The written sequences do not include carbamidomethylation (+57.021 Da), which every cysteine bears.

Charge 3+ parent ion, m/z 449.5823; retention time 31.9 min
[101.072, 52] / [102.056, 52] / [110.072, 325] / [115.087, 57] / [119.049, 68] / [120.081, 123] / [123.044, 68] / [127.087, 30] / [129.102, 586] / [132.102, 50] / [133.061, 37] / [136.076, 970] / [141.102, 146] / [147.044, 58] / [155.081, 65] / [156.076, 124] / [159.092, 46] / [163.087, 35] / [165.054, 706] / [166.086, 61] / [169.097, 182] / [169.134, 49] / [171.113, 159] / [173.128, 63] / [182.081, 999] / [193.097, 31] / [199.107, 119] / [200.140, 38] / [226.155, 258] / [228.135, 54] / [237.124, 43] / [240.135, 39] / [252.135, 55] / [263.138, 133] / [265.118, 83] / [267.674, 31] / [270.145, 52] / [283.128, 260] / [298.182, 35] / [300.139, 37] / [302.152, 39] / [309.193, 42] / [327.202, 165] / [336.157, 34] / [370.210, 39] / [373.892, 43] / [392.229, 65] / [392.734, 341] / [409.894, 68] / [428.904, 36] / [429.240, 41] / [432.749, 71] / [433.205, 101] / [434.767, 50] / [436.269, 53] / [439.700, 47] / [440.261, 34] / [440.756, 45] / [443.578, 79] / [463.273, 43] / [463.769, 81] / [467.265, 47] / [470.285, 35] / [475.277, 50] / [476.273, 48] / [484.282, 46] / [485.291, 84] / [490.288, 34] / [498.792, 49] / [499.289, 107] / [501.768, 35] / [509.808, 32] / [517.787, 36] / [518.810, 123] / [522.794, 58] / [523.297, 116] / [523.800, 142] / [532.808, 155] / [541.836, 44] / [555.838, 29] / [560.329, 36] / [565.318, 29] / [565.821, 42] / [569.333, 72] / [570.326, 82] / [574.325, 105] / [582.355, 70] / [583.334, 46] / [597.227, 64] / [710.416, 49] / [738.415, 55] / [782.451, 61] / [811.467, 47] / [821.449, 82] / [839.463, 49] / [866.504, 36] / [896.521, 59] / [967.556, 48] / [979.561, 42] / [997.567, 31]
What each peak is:
* 182.081 = y1
* 283.128 = y2
* 199.107 = b2
* 327.202 = b3
* 896.521 = b9
* 532.808 = b11(2+)
* 583.334 = b12(2+)
* 265.118 = y2-H2O
* 336.157 = y3-H2O
* 433.205 = y4-H2O
* 501.768 = y10-H2O(2+)
* 309.193 = b3-H2O
* 523.800 = b11-H2O(2+)
* 574.325 = b12-H2O(2+)
* 171.113 = a2
* 443.578 = parent-H2O(3+)
* 252.135 = int(PAT-H2O)
* 270.145 = int(PAT)
* 370.210 = int(KPGS)
* 570.326 = int(PGSKSL)
* 136.076 = imm(Y)
Interpretation: TPKPGSKSLPATY, 99%
Mods: none; Elemental formula: C61H99N15O19; Monoisotopic mass: 1345.7242 Da; Error: +0.7 ppm; Matched intensity: 37%; Bonds covered: 5 of 12; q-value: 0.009; Measured neutral mass: 1345.725 Da; Order not shown by the fragments: T1-P2, P4-L9, P10-A11

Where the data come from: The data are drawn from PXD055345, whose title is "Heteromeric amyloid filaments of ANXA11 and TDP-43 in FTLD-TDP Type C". The sample material stems from Homo sapiens. The sample: material: prefrontal cortex, sarkosyl-insoluble filament extract; clinical group: FTLD-TDP type C; extract: sarkosyl-insoluble, chymotrypsin digest; fraction: 3. For digestion, chymotrypsin was used. Run on Q Exactive Plus, fragmented with HCD.